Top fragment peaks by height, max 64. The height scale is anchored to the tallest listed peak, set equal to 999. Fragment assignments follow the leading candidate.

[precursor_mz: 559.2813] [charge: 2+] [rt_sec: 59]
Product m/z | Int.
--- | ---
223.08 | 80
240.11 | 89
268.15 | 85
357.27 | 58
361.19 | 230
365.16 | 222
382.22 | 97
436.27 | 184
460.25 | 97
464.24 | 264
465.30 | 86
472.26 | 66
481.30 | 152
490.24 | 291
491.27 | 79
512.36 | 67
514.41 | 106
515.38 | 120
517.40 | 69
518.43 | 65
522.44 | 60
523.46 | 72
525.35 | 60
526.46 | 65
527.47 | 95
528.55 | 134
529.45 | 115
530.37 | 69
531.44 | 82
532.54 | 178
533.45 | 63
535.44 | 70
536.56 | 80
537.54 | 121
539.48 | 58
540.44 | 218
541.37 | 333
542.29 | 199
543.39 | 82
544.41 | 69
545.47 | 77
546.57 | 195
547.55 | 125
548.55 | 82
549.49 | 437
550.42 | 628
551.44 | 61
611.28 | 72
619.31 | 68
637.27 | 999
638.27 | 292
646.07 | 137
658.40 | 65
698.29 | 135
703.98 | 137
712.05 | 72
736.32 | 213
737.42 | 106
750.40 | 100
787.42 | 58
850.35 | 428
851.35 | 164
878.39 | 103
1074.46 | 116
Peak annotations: 240.11 = a2; 268.15 = b2; 361.19 = y3; 365.16 = b3-NH3; 382.22 = b3; 464.24 = b4-NH3; 465.30 = b4-NH3+i; 472.26 = y4-H2O; 481.30 = b4; 490.24 = y4; 491.27 = y4+i; 550.42 = precursor-H2O^2; 611.28 = b5-NH3; 619.31 = y5-H2O; 637.27 = y5; 638.27 = y5+i; 736.32 = y6; 737.42 = y6+i; 850.35 = y7; 851.35 = y7+i
Possible sequences:
#1 [Delta:H(2)C(2)]-QLNVFEGER | 80%
#2 other | 20%

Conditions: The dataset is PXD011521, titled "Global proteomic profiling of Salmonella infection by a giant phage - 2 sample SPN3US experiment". Peptides were produced with trypsin as the protease. Note that the instrument was LTQ Orbitrap Velos. Fragments were measured at unit resolution, so match them within 0.5 m/z.